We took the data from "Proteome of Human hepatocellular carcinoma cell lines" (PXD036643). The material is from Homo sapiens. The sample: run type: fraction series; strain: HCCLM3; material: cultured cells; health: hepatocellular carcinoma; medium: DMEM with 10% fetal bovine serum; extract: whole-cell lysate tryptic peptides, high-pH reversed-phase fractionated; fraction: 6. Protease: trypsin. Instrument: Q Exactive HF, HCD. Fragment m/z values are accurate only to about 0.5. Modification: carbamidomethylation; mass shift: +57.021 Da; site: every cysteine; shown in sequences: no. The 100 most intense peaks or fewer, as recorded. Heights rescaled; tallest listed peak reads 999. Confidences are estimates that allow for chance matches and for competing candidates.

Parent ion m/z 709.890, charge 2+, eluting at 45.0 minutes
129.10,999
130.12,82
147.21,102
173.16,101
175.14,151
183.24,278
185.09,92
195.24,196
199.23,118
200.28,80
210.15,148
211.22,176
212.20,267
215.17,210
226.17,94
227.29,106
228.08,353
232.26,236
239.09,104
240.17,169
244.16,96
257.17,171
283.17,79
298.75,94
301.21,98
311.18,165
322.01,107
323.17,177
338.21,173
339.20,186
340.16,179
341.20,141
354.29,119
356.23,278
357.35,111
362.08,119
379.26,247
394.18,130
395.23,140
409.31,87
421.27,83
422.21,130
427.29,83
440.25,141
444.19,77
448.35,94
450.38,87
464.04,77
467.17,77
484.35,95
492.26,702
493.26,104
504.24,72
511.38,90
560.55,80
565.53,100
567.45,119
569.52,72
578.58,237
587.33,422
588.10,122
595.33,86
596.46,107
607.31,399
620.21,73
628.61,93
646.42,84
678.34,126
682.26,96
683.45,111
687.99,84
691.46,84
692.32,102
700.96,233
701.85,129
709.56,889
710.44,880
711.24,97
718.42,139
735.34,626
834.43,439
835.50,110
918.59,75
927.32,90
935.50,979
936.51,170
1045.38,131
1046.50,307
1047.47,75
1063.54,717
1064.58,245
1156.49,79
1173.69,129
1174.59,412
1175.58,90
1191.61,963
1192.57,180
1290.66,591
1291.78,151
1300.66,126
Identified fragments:
ion	m/z
y1+	147.21
y8+	935.50
y9+	1063.54
y10+	1191.61
y10++	596.46
y11+	1290.66
b2+	228.08
b3+	356.23
b4+	484.35
b6+	718.42
y1-H2O+	129.10
y8-NH3+	918.59
y9-NH3+	1046.50
y10-NH3+	1174.59
b2-H2O+	210.15
b2-NH3+	211.22
b3-H2O+	338.21
b3-NH3+	339.20
b4-NH3+	467.17
prec-H2O++	700.96
y8+ isotope	936.51
y9-NH3+ isotope	1047.47
y9+ isotope	1064.58
y10-NH3+ isotope	1175.58
y10+ isotope	1192.57
y11+ isotope	1291.78
Rank 1: KVQQSFETPRAK [99%]
Chemical formula: C62H103N19O19; Bond coverage: 6 of 11; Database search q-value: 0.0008; Precursor neutral mass: 1417.765 Da; Residues whose order the peaks leave open: S5-F6, E7-A11